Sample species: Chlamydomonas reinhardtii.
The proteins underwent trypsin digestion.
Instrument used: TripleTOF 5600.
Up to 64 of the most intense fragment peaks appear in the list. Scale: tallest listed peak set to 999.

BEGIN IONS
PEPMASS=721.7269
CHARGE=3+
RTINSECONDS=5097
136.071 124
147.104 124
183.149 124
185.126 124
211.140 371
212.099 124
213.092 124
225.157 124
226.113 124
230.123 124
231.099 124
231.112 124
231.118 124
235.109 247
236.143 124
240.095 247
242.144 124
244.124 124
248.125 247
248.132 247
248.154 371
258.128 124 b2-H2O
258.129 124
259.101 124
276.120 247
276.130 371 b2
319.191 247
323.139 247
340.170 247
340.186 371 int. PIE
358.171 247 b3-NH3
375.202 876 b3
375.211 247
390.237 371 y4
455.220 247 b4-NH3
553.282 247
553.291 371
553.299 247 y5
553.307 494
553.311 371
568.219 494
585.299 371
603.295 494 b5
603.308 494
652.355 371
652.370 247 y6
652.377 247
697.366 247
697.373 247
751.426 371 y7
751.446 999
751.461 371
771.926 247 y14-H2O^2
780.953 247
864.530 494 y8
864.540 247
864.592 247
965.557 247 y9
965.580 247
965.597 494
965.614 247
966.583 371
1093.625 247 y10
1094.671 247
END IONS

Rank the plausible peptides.
QFVPMPIEQQTIVVYAATK [99%]

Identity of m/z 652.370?
At m/z 652.370: y6, corresponding to the last 6 residues (VYAATK), charge 1+.

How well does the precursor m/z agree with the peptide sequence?
The error is +6.6 ppm, given a calculated m/z of 721.7221.